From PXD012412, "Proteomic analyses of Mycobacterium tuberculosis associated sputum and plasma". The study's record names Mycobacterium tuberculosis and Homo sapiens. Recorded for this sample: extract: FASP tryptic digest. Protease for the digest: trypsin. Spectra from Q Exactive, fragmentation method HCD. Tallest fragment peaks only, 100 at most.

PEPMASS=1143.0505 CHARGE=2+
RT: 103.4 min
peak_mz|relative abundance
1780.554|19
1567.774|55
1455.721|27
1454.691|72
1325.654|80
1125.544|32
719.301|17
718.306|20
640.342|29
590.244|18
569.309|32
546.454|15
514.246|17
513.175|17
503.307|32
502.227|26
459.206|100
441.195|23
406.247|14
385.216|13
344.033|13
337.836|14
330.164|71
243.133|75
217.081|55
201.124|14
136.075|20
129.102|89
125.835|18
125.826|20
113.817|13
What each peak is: 406.247 -> y3 +MKK; 569.309 -> y4 +Y; 640.342 -> y5 +A; 1125.544 -> y9; 1325.654 -> y11 +SL; 1454.691 -> y12 +E; 1567.774 -> y13 +I; 217.081 -> b2 +TD; 330.164 -> b3 +L; 459.206 -> b4 +E; 590.244 -> b5 +M; 718.306 -> b6 +Q; 129.102 -> y1-18; 441.195 -> b4-18; 201.124 -> int. SL; 243.133 -> int. LE; 502.227 -> int. LEMQ; 136.075 -> immonium Y
ID: TDLEMQIESLNEELAYMKK (prob. 99%)
PTMs: none
Theoretical neutral mass: 2284.0967 Da
Mass error: -4.5 ppm
Intensity explained: 78%
Cleavages seen: 11 of 18
Order not shown by the fragments: T1-D2, S9-L10, N11-L14, M17-K19